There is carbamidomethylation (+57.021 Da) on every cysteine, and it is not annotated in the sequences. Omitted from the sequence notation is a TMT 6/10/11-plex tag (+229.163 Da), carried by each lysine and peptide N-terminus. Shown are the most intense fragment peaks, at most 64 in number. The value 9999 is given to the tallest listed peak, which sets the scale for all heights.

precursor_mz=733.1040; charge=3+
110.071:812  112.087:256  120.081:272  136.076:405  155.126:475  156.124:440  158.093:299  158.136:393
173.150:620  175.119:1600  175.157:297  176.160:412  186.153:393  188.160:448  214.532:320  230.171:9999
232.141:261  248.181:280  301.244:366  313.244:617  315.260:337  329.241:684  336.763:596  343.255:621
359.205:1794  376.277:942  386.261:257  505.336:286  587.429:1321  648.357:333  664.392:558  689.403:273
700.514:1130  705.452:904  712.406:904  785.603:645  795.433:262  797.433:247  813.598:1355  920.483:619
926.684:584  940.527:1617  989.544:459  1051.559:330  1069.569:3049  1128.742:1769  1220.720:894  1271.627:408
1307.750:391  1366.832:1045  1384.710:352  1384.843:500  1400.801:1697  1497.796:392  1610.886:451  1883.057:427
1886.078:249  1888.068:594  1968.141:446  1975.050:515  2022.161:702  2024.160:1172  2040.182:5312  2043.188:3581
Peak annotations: 175.119 -> y_1, 232.141 -> y_2, 940.527 -> y_6, 1069.569 -> y_7, 1271.627 -> y_9, 1384.710 -> y_10, 1497.796 -> y_11, 1610.886 -> y_12, 587.429 -> b_1, 700.514 -> b_2, 813.598 -> b_3, 926.684 -> b_4, 1128.742 -> b_6, 158.093 -> y_1-NH3, 1051.559 -> y_7-H2O, 797.433 -> y_12-NH3 2+, 785.603 -> a_3, 112.087 -> immonium R-NH3, 136.076 -> immonium Y, 230.171 -> tag ion
Candidate: KIILSDEGKMYGR - 99%
Mods: only the fixed ones; Formula: C90[13C]12H172N21[15N]3O26S; Monoisotopic mass: 2196.2909 Da; Precursor error: -0.3 ppm; Explained intensity: 44%; Bonds covered: 8 of 12; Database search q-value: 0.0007; Observed mass: 2196.290 Da

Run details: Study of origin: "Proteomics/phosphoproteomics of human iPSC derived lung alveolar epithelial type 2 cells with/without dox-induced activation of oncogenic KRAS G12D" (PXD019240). Taxonomy: Homo sapiens. Sample details: strain: iPSC line with NKX2-1 GFP and SFTPC tdTomato reporters; material: iPSC-derived alveolar epithelial type 2 cells; genotype: doxycycline-inducible KRAS G12D in AAVS1; extract: whole proteome; tmt mix: doxycycline vs vehicle. The proteins had been digested by trypsin. Instrument: Q Exactive HF-X. Multiply charged fragments may be listed at their singly charged m/z, since the data were charge-deconvoluted.